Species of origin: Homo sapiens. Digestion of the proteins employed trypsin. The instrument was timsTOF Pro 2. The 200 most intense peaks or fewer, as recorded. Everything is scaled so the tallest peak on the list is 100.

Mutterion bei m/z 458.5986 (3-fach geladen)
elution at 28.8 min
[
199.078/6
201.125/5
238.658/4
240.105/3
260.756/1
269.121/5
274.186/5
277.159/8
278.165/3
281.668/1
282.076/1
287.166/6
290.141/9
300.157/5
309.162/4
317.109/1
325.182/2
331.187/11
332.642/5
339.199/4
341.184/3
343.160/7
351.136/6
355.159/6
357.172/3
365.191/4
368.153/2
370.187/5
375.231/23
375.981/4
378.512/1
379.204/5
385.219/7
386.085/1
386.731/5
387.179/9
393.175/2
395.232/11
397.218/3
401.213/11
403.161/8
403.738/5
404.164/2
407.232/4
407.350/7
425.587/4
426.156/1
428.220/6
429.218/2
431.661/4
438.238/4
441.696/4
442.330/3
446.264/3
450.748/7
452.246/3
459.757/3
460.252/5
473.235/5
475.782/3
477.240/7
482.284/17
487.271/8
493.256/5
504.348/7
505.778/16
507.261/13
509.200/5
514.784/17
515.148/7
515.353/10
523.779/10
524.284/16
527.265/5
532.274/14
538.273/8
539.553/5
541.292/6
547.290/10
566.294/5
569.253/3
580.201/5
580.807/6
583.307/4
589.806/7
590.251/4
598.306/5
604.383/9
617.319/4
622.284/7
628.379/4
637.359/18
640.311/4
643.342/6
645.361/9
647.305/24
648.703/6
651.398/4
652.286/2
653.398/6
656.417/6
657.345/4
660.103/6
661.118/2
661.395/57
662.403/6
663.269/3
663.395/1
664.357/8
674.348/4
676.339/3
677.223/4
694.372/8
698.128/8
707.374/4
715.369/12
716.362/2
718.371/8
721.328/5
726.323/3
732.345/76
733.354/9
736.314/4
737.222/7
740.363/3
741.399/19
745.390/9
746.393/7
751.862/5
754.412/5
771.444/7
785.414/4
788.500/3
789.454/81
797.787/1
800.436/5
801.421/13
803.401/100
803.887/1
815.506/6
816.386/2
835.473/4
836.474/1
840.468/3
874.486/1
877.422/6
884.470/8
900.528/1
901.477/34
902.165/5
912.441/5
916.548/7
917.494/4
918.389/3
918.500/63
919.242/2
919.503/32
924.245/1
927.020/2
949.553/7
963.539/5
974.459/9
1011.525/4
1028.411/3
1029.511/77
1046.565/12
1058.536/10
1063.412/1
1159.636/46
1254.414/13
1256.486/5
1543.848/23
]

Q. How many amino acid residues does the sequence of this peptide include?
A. A total of 12 residues.

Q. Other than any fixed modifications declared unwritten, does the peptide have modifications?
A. None to report.

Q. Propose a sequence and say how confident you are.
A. TLLQEQGTKTVR
Estimated probability: 0.99

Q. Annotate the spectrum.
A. 274.186 -> y2, 375.231 -> y3, 395.232 -> y7^2, 450.748 -> y8-H2O^2, 514.784 -> y9-H2O^2, 523.779 -> y9^2, 604.383 -> y5, 661.395 -> y6, 662.403 -> y6 13C, 771.444 -> y7-H2O, 789.454 -> y7, 901.477 -> y8-NH3, 918.500 -> y8, 919.503 -> y8 13C, 1029.511 -> y9-NH3, 1046.565 -> y9, 1159.636 -> y10

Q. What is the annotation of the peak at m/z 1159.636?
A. Assignment for m/z 1159.636: y10, i.e. the last 10 residues (LQEQGTKTVR), charge 1+.